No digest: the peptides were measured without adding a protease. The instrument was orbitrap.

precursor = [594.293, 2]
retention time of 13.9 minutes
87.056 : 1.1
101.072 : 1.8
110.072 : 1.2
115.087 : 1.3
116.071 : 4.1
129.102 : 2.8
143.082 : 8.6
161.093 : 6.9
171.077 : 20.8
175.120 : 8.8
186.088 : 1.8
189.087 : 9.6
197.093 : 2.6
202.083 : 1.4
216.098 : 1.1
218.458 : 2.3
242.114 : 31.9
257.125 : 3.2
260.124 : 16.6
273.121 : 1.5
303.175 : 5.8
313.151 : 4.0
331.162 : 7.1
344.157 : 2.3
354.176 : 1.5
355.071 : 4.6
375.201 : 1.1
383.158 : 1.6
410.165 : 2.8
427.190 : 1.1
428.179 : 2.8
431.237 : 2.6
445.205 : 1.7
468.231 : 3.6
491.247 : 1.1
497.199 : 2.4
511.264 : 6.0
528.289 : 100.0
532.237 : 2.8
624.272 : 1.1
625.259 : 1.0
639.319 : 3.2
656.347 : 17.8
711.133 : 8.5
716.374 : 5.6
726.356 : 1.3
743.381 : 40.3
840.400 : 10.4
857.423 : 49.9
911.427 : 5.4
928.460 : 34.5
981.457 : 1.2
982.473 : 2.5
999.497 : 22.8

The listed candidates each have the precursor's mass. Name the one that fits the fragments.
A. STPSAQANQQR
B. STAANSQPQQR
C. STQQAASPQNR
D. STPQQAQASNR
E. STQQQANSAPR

B

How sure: secure, 99%
Assignments:
| m/z | ion |
|---|---|
| 87.056 | imm N |
| 101.072 | imm Q |
| 115.087 | internal AA-CO |
| 143.082 | internal AA |
| 161.093 | a2 |
| 171.077 | b2-H2O |
| 175.120 | y1 |
| 186.088 | internal AN |
| 189.087 | b2 |
| 202.083 | internal NS |
| 216.098 | internal SQ |
| 242.114 | b3-H2O |
| 257.125 | internal QQ |
| 260.124 | b3 |
| 273.121 | internal ANS |
| 303.175 | y2 |
| 313.151 | b4-H2O |
| 331.162 | b4 |
| 344.157 | internal AANS |
| 354.176 | internal QPQ |
| 427.190 | b5-H2O |
| 428.179 | b5-NH3 |
| 431.237 | y3 |
| 445.205 | b5 |
| 491.247 | y9-H2O 2+ |
| 511.264 | y4-NH3 |
| 528.289 | y4 |
| 532.237 | b6 |
| 639.319 | y5-NH3 |
| 656.347 | y5 |
| 726.356 | y6-NH3 |
| 743.381 | y6 |
| 840.400 | y7-NH3 |
| 857.423 | y7 |
| 911.427 | y8-NH3 |
| 928.460 | y8 |
| 982.473 | y9-NH3 |
| 999.497 | y9 |